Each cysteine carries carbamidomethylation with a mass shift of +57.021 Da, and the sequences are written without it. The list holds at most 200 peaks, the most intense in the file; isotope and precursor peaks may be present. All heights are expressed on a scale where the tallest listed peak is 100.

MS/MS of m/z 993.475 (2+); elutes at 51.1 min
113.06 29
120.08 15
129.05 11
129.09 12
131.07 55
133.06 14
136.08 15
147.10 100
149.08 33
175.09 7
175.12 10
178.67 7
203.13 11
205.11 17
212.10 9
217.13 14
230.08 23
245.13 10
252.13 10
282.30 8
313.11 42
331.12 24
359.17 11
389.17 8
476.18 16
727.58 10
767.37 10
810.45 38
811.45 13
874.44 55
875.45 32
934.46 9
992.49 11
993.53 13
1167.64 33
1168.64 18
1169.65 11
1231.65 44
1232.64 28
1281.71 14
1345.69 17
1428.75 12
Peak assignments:
y1+ 175.12
y8+ 874.44
y11+ 1231.65
y12+ 1345.69
b2+ 230.08
b3+ 331.12
y8-CH4SO+ 810.45
y13-CH4SO+ 1428.75
b3-H2O+ 313.11
b4-H2O+ 476.18
int. FNP 359.17
imm F 120.08
imm Y 136.08
y8-CH4SO+ 13C 811.45
y8+ 13C 875.45
y11+ 13C 1232.64
Peptide call: DNTYFNPFIPLM[Oxidation]LGGDR, high, 90%
Modified residues: oxidation on M12
Chemical formula: C90H132N22O27S
Calculated mass: 1984.9353 Da
Matched intensity: 45%
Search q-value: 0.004
Measured neutral mass: 1984.935 Da

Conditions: The digestion used trypsin. The instrument in this experiment was Q Exactive HF; ions were fragmented by HCD.